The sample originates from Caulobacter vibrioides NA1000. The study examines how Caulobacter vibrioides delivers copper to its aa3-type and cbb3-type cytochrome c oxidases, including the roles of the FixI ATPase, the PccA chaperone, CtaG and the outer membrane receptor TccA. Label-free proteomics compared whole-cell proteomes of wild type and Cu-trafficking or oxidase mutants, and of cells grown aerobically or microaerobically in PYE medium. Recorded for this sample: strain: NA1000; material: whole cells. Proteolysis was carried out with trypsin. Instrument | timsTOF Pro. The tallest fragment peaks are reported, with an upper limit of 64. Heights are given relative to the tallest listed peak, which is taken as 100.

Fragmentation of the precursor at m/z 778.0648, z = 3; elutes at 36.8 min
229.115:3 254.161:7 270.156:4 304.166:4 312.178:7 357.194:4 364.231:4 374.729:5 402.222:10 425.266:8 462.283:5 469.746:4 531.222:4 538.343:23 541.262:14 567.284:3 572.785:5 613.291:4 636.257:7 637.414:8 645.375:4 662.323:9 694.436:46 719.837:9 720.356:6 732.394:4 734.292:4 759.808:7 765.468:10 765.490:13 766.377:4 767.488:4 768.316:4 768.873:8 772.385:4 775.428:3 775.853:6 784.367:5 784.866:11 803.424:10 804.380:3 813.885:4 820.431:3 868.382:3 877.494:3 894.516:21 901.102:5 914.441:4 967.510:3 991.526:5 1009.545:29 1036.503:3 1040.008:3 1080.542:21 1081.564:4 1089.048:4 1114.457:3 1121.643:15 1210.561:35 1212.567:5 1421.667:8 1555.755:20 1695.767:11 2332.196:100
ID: RPHIGGNAYDELDEAGVLLHR (almost certain, 99%)
Modifications: none
Mass error: +0.2 ppm
Matched intensity: 49%
Source protein: UDP-galactopyranose mutase (CCNA_00465, A0A0H3C4Q9)
Location: 39-59
Neutral mass: 2331.173 Da
Ion assignments:
m/z 312.178: y2
m/z 425.266: y3
m/z 538.343: y4
m/z 637.414: y5
m/z 694.436: y6
m/z 765.468: y7
m/z 894.516: y8
m/z 1009.545: y9
m/z 1040.008: y19++
m/z 254.161: b2
m/z 732.394: b7
m/z 803.424: b8
m/z 402.222: b8++
m/z 541.262: b10++
m/z 1210.561: b11
m/z 662.323: b12++
m/z 719.837: b13++
m/z 784.367: b14++
m/z 1695.767: b16
m/z 374.729: y7-NH3++
m/z 877.494: y8-NH3
m/z 991.526: y9-H2O
m/z 1421.667: b13-NH3
m/z 775.853: b14-NH3++
m/z 775.428: a8
m/z 772.385: parent-NH3+++